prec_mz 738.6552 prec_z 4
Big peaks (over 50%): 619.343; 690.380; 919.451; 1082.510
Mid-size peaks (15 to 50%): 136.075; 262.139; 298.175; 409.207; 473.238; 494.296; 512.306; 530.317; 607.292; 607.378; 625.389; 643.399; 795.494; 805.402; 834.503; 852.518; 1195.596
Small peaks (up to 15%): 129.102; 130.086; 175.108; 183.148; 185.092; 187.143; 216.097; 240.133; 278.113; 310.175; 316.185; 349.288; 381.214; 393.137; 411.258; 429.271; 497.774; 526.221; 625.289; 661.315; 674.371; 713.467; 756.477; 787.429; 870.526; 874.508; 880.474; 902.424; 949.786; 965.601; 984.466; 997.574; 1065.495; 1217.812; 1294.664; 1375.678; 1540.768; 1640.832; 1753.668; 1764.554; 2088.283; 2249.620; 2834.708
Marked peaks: [(262.139, "y2 +DK"), (409.207, "y3 +F"), (619.343, "y5 +PL"), (310.175, "y5++"), (690.380, "y6 +A"), (805.402, "y7 +D"), (919.451, "y8 +N"), (1082.510, "y9 +Y"), (1195.596, "y10 +L"), (1294.664, "y11 +V"), (316.185, "b3 +TTL"), (429.271, "b4 +L"), (530.317, "b5 +T"), (643.399, "b6 +I"), (756.477, "b7 +L"), (870.526, "b9 +GG"), (129.102, "y1-H2O"), (130.086, "y1-NH3"), (902.424, "y8-NH3"), (1065.495, "y9-NH3"), (185.092, "b2-H2O"), (298.175, "b3-H2O"), (411.258, "b4-H2O"), (512.306, "b5-H2O"), (625.389, "b6-H2O"), (795.494, "b8-H2O"), (852.518, "b9-H2O"), (965.601, "b10-H2O"), (175.108, "a2"), (216.097, "int(SQ)"), (278.113, "int(YN)"), (393.137, "int(YND)"), (473.238, "int(PLFD)"), (136.075, "Y immonium")]
Best match: TTLLTILGGLLSQTSGTVLYNDAPLFDK
Confidence: confident, 99%
Runners-up: none found
Elemental formula: C134H219N31O43; Mass error: +0.5 ppm; Intensity explained: 72%; Cleavages seen: 15 of 27; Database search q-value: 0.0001; Species: Staphylococcus aureus; Precursor neutral mass: 2950.592 Da

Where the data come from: Species of origin: Staphylococcus aureus. Sample conditions: extract: insoluble protein fraction, trypsin digest. Proteolysis: trypsin. Instrument | Q Exactive.